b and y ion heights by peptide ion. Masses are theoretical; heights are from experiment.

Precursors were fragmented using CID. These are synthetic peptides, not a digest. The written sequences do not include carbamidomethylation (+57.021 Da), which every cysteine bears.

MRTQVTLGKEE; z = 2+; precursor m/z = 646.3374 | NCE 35
277.103 3 y2+
288.149 4 b2+
405.198 8 y3+
444.242 2 b8++
462.219 25 y4+
508.289 10 b9++
517.255 8 b4+
572.811 100 b10++
575.304 11 y5+
580.817 6 y10++
616.324 41 b5+
676.351 15 y6+
717.371 23 b6+
775.420 4 y7+
830.455 71 b7+
887.477 53 b8+
1004.526 4 y9+
1015.572 36 b9+
1144.614 2 b10+

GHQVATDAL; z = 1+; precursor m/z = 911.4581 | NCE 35
323.146 10 b3+
422.215 17 b4+
490.251 1 y5+
493.252 23 b5+
589.319 3 y6+
594.299 18 b6+
709.326 42 b7+
717.378 10 y7+
780.363 100 b8+

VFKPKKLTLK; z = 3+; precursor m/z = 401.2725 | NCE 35
147.113 4 y1+
247.144 7 b2+
300.697 3 b5++
301.715 11 y5++
361.245 4 y3+
364.745 10 b6++
414.289 11 y7++
421.287 2 b7++
472.292 2 b4+
474.329 9 y4+
478.337 56 y8++
528.352 19 b9++
551.871 100 y9++
600.387 5 b5+
602.424 6 y5+
827.571 9 y7+

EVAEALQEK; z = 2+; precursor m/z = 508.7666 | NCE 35
147.113 1 y1+
229.118 7 b2+
276.155 11 y2+
300.155 2 b3+
359.193 3 y6++
394.711 36 y7++
404.214 35 y3+
429.198 4 b4+
444.245 2 y8++
500.235 48 b5+
517.298 36 y4+
588.335 100 y5+
613.319 3 b6+
717.378 23 y6+
741.378 2 b7+
788.415 33 y7+
870.420 3 b8+

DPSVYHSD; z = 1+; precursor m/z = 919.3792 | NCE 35
358.136 4 y3+
521.199 8 y4+
562.251 3 b5+
620.267 3 y5+
699.310 13 b6+
707.299 8 y6+
786.342 24 b7+
804.352 100 y7+

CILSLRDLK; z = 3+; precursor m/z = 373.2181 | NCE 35
130.602 4 y2++
147.113 8 y1+
260.197 77 y2+
274.122 14 b2+
322.708 1 y5++
366.224 27 y6++
387.206 3 b3+
422.766 58 y7++
429.729 100 b7++
474.238 1 b4+
479.308 7 y8++
486.271 5 b8++
531.325 2 y4+
587.322 2 b5+

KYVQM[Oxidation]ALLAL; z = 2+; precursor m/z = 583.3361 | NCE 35
203.139 7 y2+
316.223 3 y3+
391.234 3 b3+
425.728 4 b7++
482.270 41 b8++
517.789 100 b9++
519.293 1 b4+
737.365 1 b6+
775.438 1 y7+
850.449 10 b7+
963.533 23 b8+
1034.570 4 b9+

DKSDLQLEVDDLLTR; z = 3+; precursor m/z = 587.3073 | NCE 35
175.119 4 y1+
244.129 7 b2+
251.671 1 y4++
276.167 46 y2+
344.169 16 b6++
366.698 4 y6++
389.251 60 y3+
400.711 24 b7++
416.232 26 y7++
446.188 4 b4+
465.232 49 b8++
480.753 11 y8++
502.335 20 y4+
514.767 81 b9++
537.295 33 y9++
559.272 22 b5+
572.280 37 b10++
601.325 3 y10++
617.362 32 y5+
629.794 27 b11++
657.867 4 y11++
686.336 85 b12++
687.331 54 b6+
715.380 3 y12++
732.389 100 y6+
742.878 91 b13++
758.896 2 y13++
793.401 38 b14++
800.415 25 b7+
831.457 66 y7+
929.457 40 b8+
960.500 20 y8+
1028.526 5 b9+
1073.584 6 y9+
1143.553 1 b10+
1258.580 2 b11+

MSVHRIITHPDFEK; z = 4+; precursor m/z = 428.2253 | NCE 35
147.113 4 y1+
219.080 2 b2+
306.158 2 b5++
318.148 34 b3+
359.199 2 b9+++
386.685 1 y6++
391.550 2 b10+++
419.242 16 b7++
423.224 2 y3+
455.207 2 b4+
464.918 7 y11+++
469.766 3 b8++
493.751 1 y8++
497.940 26 y12+++
521.929 5 b13+++
526.951 100 y13+++
538.251 15 y4+
550.293 4 y9++
586.821 1 b10++
628.343 2 y10++
635.304 5 y5+
717.869 2 b12++

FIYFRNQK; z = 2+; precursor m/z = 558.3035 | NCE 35
261.160 17 b2+
346.696 2 y5++
389.214 3 y3+
424.223 7 b3+
428.227 90 y6++
484.769 19 y7++
485.251 6 b7++
545.315 9 y4+
692.384 35 y5+
727.393 10 b5+
841.436 4 b6+
855.447 100 y6+
968.531 2 y7+
969.494 11 b7+

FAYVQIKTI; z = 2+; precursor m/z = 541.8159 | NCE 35
219.113 45 b2+
233.150 89 y2+
237.668 2 y4++
361.245 55 y3+
382.176 56 b3+
425.745 12 b7++
432.763 28 y7++
468.282 9 y8++
474.329 33 y4+
476.269 59 b8++
481.245 48 b4+
602.387 69 y5+
609.303 33 b5+
701.456 56 y6+
722.387 100 b6+
850.482 83 b7+
864.519 83 y7+
935.556 8 y8+
951.530 61 b8+

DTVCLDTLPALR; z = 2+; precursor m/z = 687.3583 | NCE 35
288.203 2 y2+
316.150 1 b3+
359.240 2 y3+
456.293 100 y4+
476.181 6 b4+
529.787 13 y9++
569.377 15 y5+
579.321 15 y10++
589.265 10 b5+
670.425 12 y6+
704.292 5 b6+
785.452 32 y7+
805.340 10 b7+
898.536 17 y8+
918.424 54 b8+
1058.566 22 y9+
1199.598 6 b11+

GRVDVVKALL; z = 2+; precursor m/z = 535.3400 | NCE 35
214.130 2 b2+
245.186 7 y2+
313.198 18 b3+
316.223 2 y3+
377.732 11 b7++
413.251 65 b8++
428.225 18 b4+
428.779 3 y8++
444.318 10 y4+
469.793 100 b9++
527.294 22 b5+
543.386 2 y5+
626.362 75 b6+
642.455 6 y6+
754.457 47 b7+
825.494 9 b8+
856.550 1 y8+